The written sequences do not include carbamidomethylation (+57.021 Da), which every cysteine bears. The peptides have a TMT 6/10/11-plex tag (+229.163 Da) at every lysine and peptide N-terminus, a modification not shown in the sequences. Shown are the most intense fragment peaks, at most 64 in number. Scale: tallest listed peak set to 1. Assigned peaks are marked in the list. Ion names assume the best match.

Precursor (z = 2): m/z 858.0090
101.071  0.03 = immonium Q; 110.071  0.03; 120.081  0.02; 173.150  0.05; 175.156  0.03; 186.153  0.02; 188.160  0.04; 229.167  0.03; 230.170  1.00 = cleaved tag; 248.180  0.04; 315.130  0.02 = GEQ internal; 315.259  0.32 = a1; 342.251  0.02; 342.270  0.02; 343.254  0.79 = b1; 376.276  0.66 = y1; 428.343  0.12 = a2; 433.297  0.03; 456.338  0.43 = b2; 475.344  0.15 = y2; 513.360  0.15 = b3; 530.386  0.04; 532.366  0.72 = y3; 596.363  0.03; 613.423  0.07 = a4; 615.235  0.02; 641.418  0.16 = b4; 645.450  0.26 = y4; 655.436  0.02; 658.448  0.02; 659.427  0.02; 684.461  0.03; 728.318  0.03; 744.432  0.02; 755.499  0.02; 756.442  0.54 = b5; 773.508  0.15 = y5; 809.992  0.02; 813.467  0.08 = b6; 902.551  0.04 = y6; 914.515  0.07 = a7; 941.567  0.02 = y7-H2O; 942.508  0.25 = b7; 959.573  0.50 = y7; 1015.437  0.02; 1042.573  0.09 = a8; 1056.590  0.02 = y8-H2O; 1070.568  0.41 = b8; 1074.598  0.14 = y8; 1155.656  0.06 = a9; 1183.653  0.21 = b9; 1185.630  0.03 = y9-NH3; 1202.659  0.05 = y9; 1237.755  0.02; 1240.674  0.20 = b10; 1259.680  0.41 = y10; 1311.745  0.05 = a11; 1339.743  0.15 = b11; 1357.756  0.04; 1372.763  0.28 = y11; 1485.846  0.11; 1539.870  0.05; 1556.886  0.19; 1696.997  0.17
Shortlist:
1) LIGQDGEQIGVK (confidence 99%)
PTMs: only the fixed ones; Molecular formula: C70[13C]8H133N17[15N]2O23; Error: +0.2 ppm; Matched intensity: 88%; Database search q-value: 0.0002; Protein: Translation initiation factor IF-3 (infC, P65139); Organism: Staphylococcus aureus; Order taken from the database: none

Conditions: Species sampled: Staphylococcus aureus. The sample: tmt mix: ticagrelor doses and temperatures (2D thermal proteome profiling). The digest was prepared with trypsin. Instrument = Q Exactive.